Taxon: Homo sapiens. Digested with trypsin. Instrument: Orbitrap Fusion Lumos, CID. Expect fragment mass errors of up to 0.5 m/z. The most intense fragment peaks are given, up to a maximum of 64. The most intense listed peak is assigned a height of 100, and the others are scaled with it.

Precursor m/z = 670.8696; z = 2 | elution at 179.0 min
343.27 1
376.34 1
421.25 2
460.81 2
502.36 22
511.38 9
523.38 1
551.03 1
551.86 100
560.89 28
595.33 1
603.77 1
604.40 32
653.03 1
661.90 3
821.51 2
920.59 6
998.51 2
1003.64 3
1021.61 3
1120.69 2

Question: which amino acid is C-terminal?
Aspartate (D).

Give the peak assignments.
343.27 b1, 421.25 y4, 502.36 y5-H2O, 511.38 b3, 661.90 precursor-H2O++, 821.51 b5, 920.59 b6, 998.51 y9, 1003.64 b7-H2O, 1021.61 b7, 1120.69 b8

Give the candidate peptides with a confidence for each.
[TMT6plex]-IPAYFVTVSD, almost certain, 99%

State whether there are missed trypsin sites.
No, none.

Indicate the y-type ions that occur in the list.
y4 and y9.

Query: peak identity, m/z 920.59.
The peak at m/z 920.59 comes from b6, that is, the first 6 residues (IPAYFV), charge 1+.

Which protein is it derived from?
Valine--tRNA ligase (VARS1, P26640), residues 731 to 740.